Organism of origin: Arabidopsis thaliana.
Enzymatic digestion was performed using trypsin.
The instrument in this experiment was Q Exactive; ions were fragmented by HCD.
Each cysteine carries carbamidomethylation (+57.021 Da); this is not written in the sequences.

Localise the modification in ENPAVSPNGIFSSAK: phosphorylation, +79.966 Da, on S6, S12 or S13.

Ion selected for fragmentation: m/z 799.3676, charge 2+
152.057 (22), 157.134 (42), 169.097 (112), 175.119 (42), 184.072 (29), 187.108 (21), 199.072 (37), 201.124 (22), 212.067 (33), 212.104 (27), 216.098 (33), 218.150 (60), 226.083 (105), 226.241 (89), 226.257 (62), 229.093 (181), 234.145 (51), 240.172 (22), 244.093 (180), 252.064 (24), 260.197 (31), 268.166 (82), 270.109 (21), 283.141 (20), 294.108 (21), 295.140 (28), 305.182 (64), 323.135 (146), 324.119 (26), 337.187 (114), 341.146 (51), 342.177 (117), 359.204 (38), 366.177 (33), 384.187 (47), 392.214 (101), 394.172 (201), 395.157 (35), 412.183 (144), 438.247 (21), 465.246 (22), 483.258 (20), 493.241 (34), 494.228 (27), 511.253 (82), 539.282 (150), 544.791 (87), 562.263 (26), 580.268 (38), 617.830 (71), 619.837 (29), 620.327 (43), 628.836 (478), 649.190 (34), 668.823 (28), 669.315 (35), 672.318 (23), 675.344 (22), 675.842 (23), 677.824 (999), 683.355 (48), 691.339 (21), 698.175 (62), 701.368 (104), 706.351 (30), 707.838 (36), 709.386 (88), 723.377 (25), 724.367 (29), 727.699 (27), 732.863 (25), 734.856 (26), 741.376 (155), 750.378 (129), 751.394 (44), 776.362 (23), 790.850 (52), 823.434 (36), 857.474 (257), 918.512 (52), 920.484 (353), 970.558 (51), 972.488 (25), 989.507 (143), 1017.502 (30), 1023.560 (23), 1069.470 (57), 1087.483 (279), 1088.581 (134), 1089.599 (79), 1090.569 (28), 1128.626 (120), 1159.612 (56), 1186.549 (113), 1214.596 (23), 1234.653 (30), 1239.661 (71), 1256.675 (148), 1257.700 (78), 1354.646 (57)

The peptide is ENPAVS[+79.9663]PNGIFSSAK, with the modification on S6. y4 at 392.214, y5 at 539.282 and y9 at 920.484 can be matched with the modification on S6, but not with it on S12. Agreement with y4 at 392.214, y5 at 539.282 and y9 at 920.484 is found for S6 but not for S13.

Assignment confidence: 99%
Ion assignments: int. PA 169.097, y2-NH3 201.124, int. NP 212.104, a2 216.098, y2 218.150, b2-H2O 226.083, b2 244.093, int. PAV 268.166, int. NPA 283.141, y3 305.182, b3-H2O 323.135, b3-NH3 324.119, b3 341.146, a4 384.187, y4 392.214, b4-H2O 394.172, b4-NH3 395.157, b4 412.183, a5 483.258, b5-H2O 493.241, b5-NH3 494.228, b5 511.253, y5 539.282, y11-H3PO4++ 544.791, b6-H3PO4 580.268, y13-H3PO4++ 628.836, y13-H2O++ 668.823, y13-NH3++ 669.315, y13++ 677.824, y7 709.386, parent-H3PO4++ 750.378, parent-NH3++ 790.850, y8 823.434, y9 920.484, y10-H3PO4 989.507, y10-H2O 1069.470, y10 1087.483, y11-H3PO4 1088.581, y12-H3PO4 1159.612, y11 1186.549, y13-H3PO4 1256.675, y13 1354.646